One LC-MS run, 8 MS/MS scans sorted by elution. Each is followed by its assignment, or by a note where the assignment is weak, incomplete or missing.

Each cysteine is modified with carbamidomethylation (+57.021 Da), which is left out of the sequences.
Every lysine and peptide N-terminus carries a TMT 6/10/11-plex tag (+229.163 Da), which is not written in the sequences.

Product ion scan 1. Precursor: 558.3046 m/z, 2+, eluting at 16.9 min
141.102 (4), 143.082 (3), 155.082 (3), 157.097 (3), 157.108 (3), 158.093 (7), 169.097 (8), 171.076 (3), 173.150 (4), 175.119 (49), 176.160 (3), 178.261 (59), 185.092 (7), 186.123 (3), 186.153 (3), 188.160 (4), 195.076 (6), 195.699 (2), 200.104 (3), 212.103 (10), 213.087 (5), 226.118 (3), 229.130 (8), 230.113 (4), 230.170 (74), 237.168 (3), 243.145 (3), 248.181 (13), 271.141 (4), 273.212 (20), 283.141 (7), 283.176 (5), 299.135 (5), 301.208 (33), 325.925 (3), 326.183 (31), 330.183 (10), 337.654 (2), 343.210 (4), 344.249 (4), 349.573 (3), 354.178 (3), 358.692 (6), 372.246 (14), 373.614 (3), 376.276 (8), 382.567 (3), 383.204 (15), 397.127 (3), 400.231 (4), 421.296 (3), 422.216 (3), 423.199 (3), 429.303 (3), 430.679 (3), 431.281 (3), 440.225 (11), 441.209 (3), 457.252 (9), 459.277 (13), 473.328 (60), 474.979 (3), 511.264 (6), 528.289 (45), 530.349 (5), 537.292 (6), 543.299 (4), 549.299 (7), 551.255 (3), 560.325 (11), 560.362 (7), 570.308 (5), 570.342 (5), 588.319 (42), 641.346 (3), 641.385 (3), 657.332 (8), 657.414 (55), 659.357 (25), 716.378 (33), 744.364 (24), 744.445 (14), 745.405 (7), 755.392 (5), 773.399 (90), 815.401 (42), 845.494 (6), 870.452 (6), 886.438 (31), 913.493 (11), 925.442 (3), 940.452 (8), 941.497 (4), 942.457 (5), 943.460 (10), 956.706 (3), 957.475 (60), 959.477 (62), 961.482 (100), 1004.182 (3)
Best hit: AASEAGGPAR - almost certain, 99%
Elemental formula: C43[13C]4H79N14[15N]O16
Precursor error: +1.1 ppm
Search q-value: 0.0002
Precursor neutral mass: 1114.595 Da
Annotated peaks:
- y1, 175.119
- y3, 343.210
- y4, 400.231
- y5, 457.252
- y5(2+), 229.130
- y6, 528.289
- y7, 657.332
- y8, 744.364
- y9, 815.401
- b1, 301.208
- b2, 372.246
- b3, 459.277
- b4, 588.319
- b5, 659.357
- b6, 716.378
- b7, 773.399
- b8, 870.452
- b9, 941.497
- y1-H2O, 157.108
- y1-NH3, 158.093
- y3-NH3, 326.183
- y4-NH3, 383.204
- y5-NH3, 440.225
- y6-NH3, 511.264
- b4-H2O, 570.308
- b5-H2O, 641.346
- b7-H2O, 755.392
- a1, 273.212
- a2, 344.249
- a3, 431.281
- a4, 560.325
- a7, 745.405
- a9, 913.493
- precursor-H2O(2+), 549.299
- PA-CO internal, 141.102
- GP internal, 155.082
- PA internal, 169.097
- GGP internal, 212.103
- GPA internal, 226.118
- AGGP internal, 283.141
- whole tag, 230.170

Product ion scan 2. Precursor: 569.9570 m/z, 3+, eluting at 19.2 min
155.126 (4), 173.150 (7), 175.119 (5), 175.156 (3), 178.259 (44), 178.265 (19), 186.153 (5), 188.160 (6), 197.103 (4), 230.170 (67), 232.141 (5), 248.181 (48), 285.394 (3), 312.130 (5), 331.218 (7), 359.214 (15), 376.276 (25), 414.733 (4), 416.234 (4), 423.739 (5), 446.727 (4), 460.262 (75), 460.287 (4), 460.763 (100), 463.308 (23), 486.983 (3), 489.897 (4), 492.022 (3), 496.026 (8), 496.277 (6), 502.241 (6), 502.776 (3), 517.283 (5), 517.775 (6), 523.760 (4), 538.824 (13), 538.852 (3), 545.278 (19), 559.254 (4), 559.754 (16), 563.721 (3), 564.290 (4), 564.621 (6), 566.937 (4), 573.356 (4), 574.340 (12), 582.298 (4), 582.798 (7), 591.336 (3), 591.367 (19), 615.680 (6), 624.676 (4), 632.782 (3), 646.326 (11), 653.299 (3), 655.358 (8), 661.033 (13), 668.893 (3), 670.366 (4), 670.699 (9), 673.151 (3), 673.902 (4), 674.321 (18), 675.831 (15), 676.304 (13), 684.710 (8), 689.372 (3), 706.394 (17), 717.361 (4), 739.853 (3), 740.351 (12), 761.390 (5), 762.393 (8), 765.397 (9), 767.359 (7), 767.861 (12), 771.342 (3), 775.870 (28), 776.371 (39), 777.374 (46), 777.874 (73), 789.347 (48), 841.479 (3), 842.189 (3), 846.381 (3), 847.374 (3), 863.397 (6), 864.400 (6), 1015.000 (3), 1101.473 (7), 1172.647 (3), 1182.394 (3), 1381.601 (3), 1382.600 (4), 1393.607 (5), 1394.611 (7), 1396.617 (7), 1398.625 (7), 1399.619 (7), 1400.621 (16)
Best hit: EGEEDGRDQSK - almost certain, 99%
Elemental formula: C63[13C]8H116N18[15N]2O28
Precursor error: +0.9 ppm
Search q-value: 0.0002
Precursor neutral mass: 1706.849 Da
Annotated peaks:
- y1, 376.276
- y2, 463.308
- y3, 591.367
- y4, 706.394
- y6(2+), 460.262
- y7(2+), 517.775
- y8(2+), 582.298
- b1, 359.214
- b2, 416.234
- b3, 545.278
- b4, 674.321
- b5, 789.347
- b8(2+), 559.254
- y3-H2O, 573.356
- y3-NH3, 574.340
- y4-NH3, 689.372
- b5-H2O, 771.342
- a1, 331.218
- a3, 517.283
- a4, 646.326
- whole tag, 230.170

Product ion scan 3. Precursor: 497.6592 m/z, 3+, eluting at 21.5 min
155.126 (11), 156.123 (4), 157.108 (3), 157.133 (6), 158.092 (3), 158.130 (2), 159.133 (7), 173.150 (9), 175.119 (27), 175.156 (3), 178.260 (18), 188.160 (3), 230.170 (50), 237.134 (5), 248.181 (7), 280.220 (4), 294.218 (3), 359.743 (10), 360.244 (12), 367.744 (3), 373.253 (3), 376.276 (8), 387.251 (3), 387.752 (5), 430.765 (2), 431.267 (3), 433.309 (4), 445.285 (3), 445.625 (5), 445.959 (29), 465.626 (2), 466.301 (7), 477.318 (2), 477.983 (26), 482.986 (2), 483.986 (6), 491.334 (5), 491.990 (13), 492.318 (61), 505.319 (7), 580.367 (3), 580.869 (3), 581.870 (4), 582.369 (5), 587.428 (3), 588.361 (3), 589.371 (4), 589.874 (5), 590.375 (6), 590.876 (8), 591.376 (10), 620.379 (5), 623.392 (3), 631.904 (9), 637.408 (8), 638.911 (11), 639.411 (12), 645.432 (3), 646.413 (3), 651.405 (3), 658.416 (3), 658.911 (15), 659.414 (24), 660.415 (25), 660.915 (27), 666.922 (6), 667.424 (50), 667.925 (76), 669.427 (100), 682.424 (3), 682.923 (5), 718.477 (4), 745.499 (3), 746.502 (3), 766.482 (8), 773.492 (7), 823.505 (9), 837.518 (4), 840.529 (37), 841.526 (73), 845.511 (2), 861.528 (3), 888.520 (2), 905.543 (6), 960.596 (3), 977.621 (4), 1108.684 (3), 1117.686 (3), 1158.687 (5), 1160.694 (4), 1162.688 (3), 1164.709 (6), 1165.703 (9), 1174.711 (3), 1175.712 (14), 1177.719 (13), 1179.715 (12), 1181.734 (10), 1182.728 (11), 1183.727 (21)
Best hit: KGESVKR - more likely than not, 75% / other - less likely, 25%
Precursor neutral mass: 1489.956 Da
Annotated peaks:
- y1, 175.119
- y4, 718.477
- y4(2+), 359.743
- b1, 587.428
- b1(2+), 294.218
- b3, 773.492
- b3(2+), 387.251
- b4(2+), 430.765
- y1-H2O, 157.108
- y1-NH3, 158.092
- a3, 745.499
- whole tag, 230.170

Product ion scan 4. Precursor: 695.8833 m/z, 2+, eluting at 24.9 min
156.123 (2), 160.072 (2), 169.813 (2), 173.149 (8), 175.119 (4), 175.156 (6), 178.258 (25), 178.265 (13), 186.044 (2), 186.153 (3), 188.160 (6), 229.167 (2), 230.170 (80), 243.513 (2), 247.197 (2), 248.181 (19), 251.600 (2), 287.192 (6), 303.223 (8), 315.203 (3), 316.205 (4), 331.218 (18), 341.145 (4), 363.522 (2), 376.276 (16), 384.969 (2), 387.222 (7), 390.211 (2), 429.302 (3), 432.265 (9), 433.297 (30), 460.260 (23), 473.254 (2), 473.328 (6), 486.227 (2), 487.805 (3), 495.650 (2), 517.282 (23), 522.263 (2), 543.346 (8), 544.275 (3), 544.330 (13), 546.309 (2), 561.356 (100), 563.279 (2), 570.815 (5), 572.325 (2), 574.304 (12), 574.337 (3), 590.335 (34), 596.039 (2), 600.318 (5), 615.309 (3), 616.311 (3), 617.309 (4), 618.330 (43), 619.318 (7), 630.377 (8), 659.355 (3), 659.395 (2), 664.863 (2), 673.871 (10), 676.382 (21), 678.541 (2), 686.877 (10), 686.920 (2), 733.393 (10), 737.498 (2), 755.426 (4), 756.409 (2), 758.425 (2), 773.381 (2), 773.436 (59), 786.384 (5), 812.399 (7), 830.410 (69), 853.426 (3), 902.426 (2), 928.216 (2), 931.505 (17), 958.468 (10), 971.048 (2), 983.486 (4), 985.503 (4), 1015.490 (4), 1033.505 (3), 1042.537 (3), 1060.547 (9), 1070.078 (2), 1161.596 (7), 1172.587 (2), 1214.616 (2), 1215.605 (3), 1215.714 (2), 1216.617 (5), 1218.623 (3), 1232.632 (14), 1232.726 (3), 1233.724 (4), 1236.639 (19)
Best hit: QDLEDANK - more likely than not, 75% / other - less likely, 25%
Precursor neutral mass: 1389.752 Da
Annotated peaks:
- y1, 376.276
- y3, 561.356
- y4, 676.382
- b2, 473.254
- b5, 830.410
- b7, 1015.490
- y3-H2O, 543.346
- y3-NH3, 544.330
- y4-NH3, 659.355
- b5-H2O, 812.399
- precursor-H2O(2+), 686.877
- whole tag, 230.170

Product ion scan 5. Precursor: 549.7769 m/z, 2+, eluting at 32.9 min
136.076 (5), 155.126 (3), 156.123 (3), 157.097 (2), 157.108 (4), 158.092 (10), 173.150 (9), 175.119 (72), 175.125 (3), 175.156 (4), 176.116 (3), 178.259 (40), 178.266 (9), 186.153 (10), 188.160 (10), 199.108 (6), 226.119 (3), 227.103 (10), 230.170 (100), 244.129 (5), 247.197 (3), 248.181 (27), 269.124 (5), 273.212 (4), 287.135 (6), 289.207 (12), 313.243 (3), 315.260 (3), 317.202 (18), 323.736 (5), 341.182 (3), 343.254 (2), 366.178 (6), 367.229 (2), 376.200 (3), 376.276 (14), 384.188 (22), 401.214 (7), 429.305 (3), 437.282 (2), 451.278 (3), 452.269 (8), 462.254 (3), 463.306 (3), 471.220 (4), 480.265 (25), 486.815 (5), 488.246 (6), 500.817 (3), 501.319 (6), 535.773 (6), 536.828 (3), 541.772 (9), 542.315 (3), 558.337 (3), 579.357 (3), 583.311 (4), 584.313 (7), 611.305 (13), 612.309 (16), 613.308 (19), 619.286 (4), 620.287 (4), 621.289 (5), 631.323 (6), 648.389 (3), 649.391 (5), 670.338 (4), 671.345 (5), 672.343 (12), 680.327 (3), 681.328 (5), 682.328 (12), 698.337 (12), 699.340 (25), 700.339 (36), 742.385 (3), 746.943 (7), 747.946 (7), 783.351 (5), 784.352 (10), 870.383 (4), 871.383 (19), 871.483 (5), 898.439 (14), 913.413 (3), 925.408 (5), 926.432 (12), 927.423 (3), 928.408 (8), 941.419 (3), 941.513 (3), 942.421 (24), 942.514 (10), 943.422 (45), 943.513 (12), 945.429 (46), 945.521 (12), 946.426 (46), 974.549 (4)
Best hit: SYMSPER - almost certain, 99%
Elemental formula: C44[13C]4H76N11[15N]O15S
Precursor error: +1.3 ppm
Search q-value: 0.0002
Precursor neutral mass: 1097.539 Da
Annotated peaks:
- y1, 175.119
- y3, 401.214
- y4, 488.246
- y5, 619.286
- b1, 317.202
- b2, 480.265
- b3, 611.305
- b4, 698.337
- y1-H2O, 157.108
- y1-NH3, 158.092
- y2-NH3, 287.135
- y3-NH3, 384.188
- y4-NH3, 471.220
- b2-H2O, 462.254
- b4-H2O, 680.327
- a1, 289.207
- a2, 452.269
- a3, 583.311
- Y immonium, 136.076
- whole tag, 230.170

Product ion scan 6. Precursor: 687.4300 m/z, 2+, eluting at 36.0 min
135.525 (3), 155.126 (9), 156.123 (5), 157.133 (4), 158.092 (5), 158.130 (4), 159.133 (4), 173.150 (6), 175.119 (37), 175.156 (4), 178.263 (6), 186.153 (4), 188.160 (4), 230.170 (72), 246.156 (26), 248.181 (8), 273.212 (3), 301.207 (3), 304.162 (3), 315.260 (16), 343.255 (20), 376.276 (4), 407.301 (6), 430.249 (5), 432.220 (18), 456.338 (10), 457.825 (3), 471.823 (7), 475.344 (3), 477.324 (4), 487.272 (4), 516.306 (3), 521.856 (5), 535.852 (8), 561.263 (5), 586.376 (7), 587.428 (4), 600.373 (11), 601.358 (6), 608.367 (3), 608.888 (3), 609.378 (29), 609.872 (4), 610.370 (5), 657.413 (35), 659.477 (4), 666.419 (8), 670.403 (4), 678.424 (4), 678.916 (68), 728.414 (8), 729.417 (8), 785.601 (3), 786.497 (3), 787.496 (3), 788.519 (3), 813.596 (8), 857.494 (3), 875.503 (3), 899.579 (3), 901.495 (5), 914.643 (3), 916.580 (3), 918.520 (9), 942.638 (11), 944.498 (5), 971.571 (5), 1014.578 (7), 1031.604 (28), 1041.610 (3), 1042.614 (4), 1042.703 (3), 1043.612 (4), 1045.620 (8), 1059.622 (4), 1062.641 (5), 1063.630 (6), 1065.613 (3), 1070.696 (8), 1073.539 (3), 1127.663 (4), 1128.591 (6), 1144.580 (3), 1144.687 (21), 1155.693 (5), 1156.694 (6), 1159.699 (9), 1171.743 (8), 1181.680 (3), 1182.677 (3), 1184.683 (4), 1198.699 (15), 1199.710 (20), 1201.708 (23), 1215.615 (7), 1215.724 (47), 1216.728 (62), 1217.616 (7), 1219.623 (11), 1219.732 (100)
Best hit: ILKEQER - almost certain, 99%
Elemental formula: C55[13C]8H110N14[15N]2O17
Precursor error: +0.8 ppm
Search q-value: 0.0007
Precursor neutral mass: 1372.845 Da
Annotated peaks:
- y1, 175.119
- y2, 304.162
- y3, 432.220
- y4, 561.263
- y5, 918.520
- y6, 1031.604
- y6(2+), 516.306
- b1, 343.255
- b2, 456.338
- b3, 813.596
- b4, 942.638
- b4(2+), 471.823
- b5, 1070.696
- b5(2+), 535.852
- b6(2+), 600.373
- y1-NH3, 158.092
- y5-NH3, 901.495
- y6-NH3, 1014.578
- a1, 315.260
- a3, 785.601
- a4, 914.643
- a5, 1042.703
- precursor-H2O(2+), 678.424
- precursor-NH3(2+), 678.916
- whole tag, 230.170

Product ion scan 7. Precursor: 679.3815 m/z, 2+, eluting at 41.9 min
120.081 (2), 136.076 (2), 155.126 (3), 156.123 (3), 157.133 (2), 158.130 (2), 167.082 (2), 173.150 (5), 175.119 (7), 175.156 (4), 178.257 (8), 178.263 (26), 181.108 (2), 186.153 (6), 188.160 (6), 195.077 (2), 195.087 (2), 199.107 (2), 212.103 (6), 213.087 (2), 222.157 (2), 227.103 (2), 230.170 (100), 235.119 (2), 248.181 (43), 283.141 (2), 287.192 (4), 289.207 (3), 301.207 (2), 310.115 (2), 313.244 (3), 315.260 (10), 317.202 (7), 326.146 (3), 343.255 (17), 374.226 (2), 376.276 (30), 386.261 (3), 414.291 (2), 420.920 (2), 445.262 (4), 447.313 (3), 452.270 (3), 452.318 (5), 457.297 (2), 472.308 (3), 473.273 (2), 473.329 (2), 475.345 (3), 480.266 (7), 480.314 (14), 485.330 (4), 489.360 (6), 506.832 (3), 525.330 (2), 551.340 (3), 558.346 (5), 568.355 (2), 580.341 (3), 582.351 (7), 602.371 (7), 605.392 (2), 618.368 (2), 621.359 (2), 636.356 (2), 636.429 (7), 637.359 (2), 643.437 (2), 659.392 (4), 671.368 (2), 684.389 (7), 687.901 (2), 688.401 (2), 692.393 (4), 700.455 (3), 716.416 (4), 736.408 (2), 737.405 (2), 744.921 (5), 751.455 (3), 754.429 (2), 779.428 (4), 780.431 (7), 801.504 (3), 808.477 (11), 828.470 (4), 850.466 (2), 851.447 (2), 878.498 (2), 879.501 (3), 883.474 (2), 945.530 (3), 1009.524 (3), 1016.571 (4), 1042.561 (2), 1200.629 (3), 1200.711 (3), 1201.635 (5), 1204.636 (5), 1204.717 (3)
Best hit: SYVGTNMK - highly likely, 90%
Elemental formula: C54[13C]8H102N12[15N]2O17S
Precursor error: +0.5 ppm
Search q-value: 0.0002
Precursor neutral mass: 1356.748 Da
Annotated peaks:
- y1, 376.276
- y3, 621.359
- y5, 779.428
- y6, 878.498
- b1, 317.202
- b2, 480.266
- b4, 636.356
- b5, 737.405
- b6, 851.447
- a1, 289.207
- a2, 452.270
- a3, 551.340
- Y immonium, 136.076
- whole tag, 230.170
Another precursor seems to contribute: LHPDKNPNNPNAHGDFLK [z=4] - b2 480.314, y2 489.360, y3 636.429, b4 692.393, y4 751.455, y5 808.477, y6 945.530, y7 1016.571

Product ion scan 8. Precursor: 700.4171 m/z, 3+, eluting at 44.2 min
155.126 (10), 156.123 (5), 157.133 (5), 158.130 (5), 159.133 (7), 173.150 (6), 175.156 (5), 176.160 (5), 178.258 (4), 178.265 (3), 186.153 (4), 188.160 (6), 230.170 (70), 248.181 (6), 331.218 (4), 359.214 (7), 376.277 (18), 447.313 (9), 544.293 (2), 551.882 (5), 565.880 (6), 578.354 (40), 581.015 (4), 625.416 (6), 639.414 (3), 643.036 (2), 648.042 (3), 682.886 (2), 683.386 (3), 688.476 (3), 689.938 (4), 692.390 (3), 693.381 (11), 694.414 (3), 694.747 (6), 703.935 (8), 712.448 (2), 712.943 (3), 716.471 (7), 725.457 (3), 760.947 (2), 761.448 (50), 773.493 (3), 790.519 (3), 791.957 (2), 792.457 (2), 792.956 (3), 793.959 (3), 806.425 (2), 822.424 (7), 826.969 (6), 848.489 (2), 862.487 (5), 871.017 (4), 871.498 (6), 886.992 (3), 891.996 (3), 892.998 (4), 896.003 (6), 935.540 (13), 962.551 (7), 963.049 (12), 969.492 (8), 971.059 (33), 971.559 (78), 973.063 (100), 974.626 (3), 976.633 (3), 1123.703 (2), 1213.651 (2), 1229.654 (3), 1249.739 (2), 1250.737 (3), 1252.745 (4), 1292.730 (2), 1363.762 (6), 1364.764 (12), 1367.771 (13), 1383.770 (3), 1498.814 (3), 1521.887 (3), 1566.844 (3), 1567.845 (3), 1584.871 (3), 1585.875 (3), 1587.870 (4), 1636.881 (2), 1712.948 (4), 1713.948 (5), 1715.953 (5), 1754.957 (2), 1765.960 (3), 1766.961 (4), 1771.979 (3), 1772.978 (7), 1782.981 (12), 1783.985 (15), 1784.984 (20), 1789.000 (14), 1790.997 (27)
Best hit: EKGKFEDMAK - almost certain, 99%
Elemental formula: C83[13C]16H163N17[15N]4O25S
Precursor error: +1.3 ppm
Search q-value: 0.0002
Precursor neutral mass: 2098.229 Da
Annotated peaks:
- y1, 376.277
- y2, 447.313
- y3, 578.354
- y4, 693.381
- y5, 822.424
- y6, 969.492
- y8, 1383.770
- y8(2+), 692.390
- y9(2+), 871.017
- y9(3+), 581.015
- b1, 359.214
- b2, 716.471
- b3, 773.493
- b4(2+), 565.880
- b5(2+), 639.414
- b6(2+), 703.935
- b7, 1521.887
- b7(2+), 761.448
- b8(2+), 826.969
- b9(2+), 862.487
- y8-H2O(2+), 683.386
- a1, 331.218
- a2, 688.476
- precursor-H2O(3+), 694.414
- precursor-NH3(3+), 694.747
- whole tag, 230.170

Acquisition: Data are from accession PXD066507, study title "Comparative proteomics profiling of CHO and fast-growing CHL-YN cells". Biological source: Cricetulus griseus. The study compares the proteomes of antibody-producing Chinese hamster lung (CHL-YN) cells, antibody-producing CHO-K1 cells and Chinese hamster lung tissue. The aim is to find which features of the fast-growing CHL-YN host come from the tissue and which are unique to the cell line. Biological triplicates of each group were TMT10plex-labelled, pooled and fractionated into 24 fractions, so each run holds all groups. Conditions of this sample: tmt channels: CHO-K1-IgG cells, CHL-YN-IgG cells, lung tissue (triplicates); fraction: 12. Protein cleavage by trypsin. The mass spectrometer used was Orbitrap Fusion Lumos, with HCD as the fragmentation method.